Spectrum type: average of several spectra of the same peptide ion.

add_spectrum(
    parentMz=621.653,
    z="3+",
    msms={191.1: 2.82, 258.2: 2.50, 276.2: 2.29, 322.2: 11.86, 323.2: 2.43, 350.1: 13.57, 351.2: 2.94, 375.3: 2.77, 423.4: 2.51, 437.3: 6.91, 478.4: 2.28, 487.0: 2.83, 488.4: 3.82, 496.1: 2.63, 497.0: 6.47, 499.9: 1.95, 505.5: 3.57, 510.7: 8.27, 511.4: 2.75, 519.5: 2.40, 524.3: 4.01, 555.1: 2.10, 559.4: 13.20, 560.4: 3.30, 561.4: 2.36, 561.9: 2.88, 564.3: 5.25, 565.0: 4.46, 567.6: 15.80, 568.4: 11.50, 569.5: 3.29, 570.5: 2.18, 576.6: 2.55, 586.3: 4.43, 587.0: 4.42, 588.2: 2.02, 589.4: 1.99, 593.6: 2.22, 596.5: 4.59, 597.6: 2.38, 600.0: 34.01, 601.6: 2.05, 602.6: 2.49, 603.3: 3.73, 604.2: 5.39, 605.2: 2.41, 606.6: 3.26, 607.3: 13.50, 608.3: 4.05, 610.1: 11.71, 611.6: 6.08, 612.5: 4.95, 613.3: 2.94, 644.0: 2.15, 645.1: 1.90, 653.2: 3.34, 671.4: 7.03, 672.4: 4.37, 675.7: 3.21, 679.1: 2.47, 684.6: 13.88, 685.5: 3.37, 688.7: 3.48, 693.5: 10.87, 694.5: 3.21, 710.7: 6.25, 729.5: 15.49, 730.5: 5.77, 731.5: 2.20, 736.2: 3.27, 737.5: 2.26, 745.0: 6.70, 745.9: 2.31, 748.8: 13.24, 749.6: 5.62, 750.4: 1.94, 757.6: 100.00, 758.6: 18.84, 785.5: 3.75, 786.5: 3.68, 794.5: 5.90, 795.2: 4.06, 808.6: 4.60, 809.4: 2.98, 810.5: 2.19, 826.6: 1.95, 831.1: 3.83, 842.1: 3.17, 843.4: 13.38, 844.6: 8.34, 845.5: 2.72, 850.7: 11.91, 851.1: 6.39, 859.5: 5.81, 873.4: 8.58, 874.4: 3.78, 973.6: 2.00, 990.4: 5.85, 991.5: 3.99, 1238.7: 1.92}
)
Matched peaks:
  276.2 y2
  375.3 y3
  488.4 y4
  559.4 y5
  729.5 y7
  843.4 y8
  564.3 y10^2+
  693.5 y12^2+
  757.6 y13^2+
  850.7 y14^2+
  350.1 b2
  478.4 b3
  607.3 b4
  873.4 b6
  510.7 b7^2+
  794.5 b13^2+
  258.2 y2-18
  684.6 y12-18^2+
  322.2 a2
  351.2 b2 isotope
  560.4 y5 isotope
  608.3 b4 isotope
  730.5 y7 isotope
  844.6 y8 isotope
  874.4 b6 isotope
Candidate peptides:
- YWKEEHFNGIALVEK (99%)
Mods: none | Molecular formula: C88H127N21O24 | Share of listed intensity explained: 45% | Taxon: Rattus norvegicus

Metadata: The sample originates from Rattus norvegicus. Fragmentation used: CID. MS2 resolution: low (0.5 m/z tolerance).